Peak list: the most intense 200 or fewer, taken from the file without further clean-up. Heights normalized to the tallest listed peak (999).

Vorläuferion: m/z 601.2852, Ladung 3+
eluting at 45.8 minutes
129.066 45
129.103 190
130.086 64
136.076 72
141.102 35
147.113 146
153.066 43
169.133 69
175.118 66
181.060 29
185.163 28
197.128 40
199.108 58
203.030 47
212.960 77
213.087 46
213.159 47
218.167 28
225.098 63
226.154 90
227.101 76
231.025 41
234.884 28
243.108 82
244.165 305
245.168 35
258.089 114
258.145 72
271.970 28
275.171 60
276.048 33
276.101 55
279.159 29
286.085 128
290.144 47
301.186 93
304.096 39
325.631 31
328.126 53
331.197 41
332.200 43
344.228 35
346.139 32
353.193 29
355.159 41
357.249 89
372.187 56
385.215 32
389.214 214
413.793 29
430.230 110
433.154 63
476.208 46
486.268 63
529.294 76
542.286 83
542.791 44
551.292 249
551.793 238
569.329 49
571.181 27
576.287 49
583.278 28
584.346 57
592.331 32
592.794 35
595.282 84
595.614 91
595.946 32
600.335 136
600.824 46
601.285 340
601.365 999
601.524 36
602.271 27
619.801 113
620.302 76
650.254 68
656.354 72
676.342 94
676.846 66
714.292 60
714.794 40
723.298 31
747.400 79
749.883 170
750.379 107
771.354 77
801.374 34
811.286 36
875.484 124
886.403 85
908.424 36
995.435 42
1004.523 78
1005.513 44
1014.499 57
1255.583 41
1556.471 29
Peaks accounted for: 147.11 = y1, 244.17 = y2, 357.25 = y3, 569.33 = y5, 656.35 = y6, 886.40 = y8, 1014.50 = y9, 576.29 = y10 2+, 619.80 = y11 2+, 676.34 = y12 2+, 749.88 = y13 2+, 304.10 = b2, 723.30 = b12 2+, 129.10 = y1-H2O, 130.09 = y1-NH3, 226.15 = y2-H2O, 286.09 = b2-H2O, 433.15 = b3-H2O, 714.29 = b12-H2O 2+, 276.10 = a2, 595.28 = parent-H2O 3+, 601.29 = parent 3+, 353.19 = int. SHK, 245.17 = y2 isotope, 595.61 = parent-H2O 3+ isotope, 595.95 = parent-H2O 3+ 2nd isotope, 620.30 = y11 2+ isotope, 676.85 = y12 2+ isotope, 714.79 = b12-H2O 2+ isotope, 750.38 = y13 2+ isotope
Likeliest peptide: EC[+71.0371]FLSHKDDSPDLPK
Estimated confidence: 0.99
Formula: C78H120N20O27S | Monoisotopic mass: 1800.8352 Da | Error: -0.8 ppm | Cleavages seen: 11 of 14 | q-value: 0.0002 | Species: Bos taurus | Observed mass: 1800.834 Da | Specificity: one end was not made by the enzyme

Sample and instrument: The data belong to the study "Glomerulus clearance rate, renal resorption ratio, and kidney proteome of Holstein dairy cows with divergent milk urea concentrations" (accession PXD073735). The specimen is from Bos taurus. Experimental condition: strain: German Holstein; material: kidney cortex and medulla; medium: total mixed ration, 15% crude protein. The peptides result from digestion with trypsin. The experiment used Q Exactive HF as its mass spectrometer.